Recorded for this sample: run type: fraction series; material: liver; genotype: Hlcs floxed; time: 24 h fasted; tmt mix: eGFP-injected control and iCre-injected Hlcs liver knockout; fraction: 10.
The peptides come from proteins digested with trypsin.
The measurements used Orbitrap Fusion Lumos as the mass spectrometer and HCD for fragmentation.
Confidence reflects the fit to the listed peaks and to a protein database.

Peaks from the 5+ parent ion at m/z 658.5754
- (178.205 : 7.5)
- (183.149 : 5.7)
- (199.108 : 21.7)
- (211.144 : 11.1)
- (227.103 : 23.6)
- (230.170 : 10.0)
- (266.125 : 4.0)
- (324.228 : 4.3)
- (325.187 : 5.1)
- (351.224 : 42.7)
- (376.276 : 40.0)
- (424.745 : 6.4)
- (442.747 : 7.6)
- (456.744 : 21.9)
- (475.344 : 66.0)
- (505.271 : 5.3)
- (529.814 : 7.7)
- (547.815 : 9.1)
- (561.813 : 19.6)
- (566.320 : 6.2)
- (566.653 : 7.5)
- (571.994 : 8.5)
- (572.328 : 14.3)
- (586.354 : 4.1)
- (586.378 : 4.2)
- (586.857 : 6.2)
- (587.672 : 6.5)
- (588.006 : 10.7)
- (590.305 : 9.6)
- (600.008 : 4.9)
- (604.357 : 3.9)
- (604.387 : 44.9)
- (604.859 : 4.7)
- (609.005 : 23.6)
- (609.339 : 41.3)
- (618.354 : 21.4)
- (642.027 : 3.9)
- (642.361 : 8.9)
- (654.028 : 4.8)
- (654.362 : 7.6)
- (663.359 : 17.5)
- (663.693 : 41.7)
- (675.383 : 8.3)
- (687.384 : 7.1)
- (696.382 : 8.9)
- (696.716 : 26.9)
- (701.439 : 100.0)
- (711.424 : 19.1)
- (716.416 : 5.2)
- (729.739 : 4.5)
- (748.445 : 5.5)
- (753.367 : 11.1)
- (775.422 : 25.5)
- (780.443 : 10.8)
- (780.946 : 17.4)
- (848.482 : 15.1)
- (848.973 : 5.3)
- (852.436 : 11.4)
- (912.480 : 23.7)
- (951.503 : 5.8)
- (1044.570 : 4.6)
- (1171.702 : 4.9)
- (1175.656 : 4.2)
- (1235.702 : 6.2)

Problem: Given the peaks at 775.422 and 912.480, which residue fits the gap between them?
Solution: The peaks are 137.058 apart, matching histidine (H) with residue mass 137.059.

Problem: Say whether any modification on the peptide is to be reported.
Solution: Yes, this peptide carries a TMT 6/10/11-plex tag on the N-terminus, oxidation on M1 and a TMT 6/10/11-plex tag on K25.

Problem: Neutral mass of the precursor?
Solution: 3287.841 Da = 5 × (m/z − 1.00728).

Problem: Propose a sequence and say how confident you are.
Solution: [+229.1629]-M[+15.9949]IGLDHPLIPVQHQYVVTSTIPEVK[+229.1629], 0.99

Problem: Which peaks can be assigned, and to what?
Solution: 376.276 y(1), 475.344 y(2), 604.387 y(3), 701.439 y(4), 351.224 y(4)²⁺, 775.422 b(5), 912.480 b(6), 456.744 b(6)²⁺, 505.271 b(7)²⁺, 561.813 b(8)²⁺, 1235.702 b(9), 618.354 b(9)²⁺, 716.416 b(11)²⁺, 780.443 b(12)²⁺, 848.973 b(13)²⁺, 566.320 b(13)³⁺, 609.005 b(14)³⁺, 663.359 b(15)³⁺, 696.382 b(16)³⁺, 586.378 y(3)-H2O, 711.424 b(5)-CH4SO, 848.482 b(6)-CH4SO, 1171.702 b(9)-CH4SO, 183.149 internal-PL-CO, 199.108 internal-PE-CO, 211.144 internal-PL, 227.103 internal-PE, 266.125 internal-QH, 324.228 internal-PLI, 325.187 internal-PVQ, 590.305 internal-PVQHQ, 753.367 internal-PVQHQY, 230.170 intact tag, 566.653 b(13)³⁺+i, 609.339 b(14)³⁺+i, 780.946 b(12)²⁺+i

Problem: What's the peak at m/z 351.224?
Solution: m/z 351.224: y(4)²⁺, the last 4 residues (PEVK), charge 2+.

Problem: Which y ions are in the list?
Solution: y1, y2, y3 and y4.

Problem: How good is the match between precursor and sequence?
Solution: The mass error is +1.5 ppm, as the calculated m/z is 658.5744.